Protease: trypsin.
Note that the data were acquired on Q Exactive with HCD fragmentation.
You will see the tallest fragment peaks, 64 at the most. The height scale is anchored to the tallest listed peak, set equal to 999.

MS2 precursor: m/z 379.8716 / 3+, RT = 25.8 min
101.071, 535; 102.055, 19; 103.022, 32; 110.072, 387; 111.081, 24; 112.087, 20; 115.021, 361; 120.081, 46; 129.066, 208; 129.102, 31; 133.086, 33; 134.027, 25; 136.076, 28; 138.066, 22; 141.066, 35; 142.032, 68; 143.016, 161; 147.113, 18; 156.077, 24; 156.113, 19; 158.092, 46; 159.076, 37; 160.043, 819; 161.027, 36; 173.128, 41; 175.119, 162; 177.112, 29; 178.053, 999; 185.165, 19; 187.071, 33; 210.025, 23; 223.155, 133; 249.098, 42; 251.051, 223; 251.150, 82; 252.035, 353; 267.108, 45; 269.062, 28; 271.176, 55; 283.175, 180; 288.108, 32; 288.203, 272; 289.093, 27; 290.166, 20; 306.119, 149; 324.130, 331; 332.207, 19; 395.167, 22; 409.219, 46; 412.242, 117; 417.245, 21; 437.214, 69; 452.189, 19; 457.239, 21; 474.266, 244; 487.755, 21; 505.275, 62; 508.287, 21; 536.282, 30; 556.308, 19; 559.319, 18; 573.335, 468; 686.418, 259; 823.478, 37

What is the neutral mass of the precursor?
1136.593 Da; that is (m/z − 1.00728) times 3.

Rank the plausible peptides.
GAGEHIVGELR (99%)

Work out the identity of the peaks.
a2 (101.071); immonium E (102.055); immonium H (110.072); immonium R-NH3 (112.087); b2 (129.066); a3 (158.092); y1 (175.119); y2-NH3 (271.176); y2 (288.203); internal-GEH-H2O (306.119); internal-GEH (324.130); internal-AGEH (395.167); y7^2 (412.242); y3 (417.245); internal-GEHI (437.214); b5 (452.189); y4-NH3 (457.239); y4 (474.266); y9^2 (505.275); y5-NH3 (556.308); y5 (573.335); y6 (686.418); y7 (823.478)

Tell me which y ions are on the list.
y1, y2, y3, y4, y5, y6, y7 and y9.